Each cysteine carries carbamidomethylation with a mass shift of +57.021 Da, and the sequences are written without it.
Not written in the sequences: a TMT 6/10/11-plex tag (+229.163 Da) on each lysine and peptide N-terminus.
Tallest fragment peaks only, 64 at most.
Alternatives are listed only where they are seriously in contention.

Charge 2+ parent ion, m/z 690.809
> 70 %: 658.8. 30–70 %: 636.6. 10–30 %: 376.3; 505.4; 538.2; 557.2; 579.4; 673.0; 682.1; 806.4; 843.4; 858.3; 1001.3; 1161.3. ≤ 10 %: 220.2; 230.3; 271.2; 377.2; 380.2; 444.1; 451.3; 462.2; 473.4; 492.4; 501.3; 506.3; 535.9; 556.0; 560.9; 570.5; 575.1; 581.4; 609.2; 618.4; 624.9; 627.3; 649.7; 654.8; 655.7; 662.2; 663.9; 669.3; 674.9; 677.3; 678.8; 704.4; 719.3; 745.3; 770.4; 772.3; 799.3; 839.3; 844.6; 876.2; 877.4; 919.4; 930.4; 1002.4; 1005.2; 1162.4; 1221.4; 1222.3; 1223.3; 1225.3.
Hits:
  FM[Oxidation]TFASACSN | 0.99
PTMs: oxidation on M2
Chemical formula: C56[13C]4H90N13[15N]O19S2
Monoisotopic mass: 1379.6053 Da
Matched intensity: 20%
Bond coverage: 5 of 9
Peptide ends: one end was not made by the enzyme
Fragment matches: [(1001.3, "b7"), (843.4, "b5"), (1161.3, "b8"), (538.2, "y5"), (772.3, "b4"), (380.2, "y3"), (930.4, "b6"), (609.2, "y6"), (1002.4, "b7 iso1"), (1162.4, "b8 iso1"), (451.3, "y4"), (220.2, "y2"), (839.3, "y8-H2O")]

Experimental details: organism=Homo sapiens. Proteins were digested with trypsin. Instrument used: Orbitrap Fusion. Fragmentation used: CID. Fragment masses are of low resolution, good to about 0.5 m/z.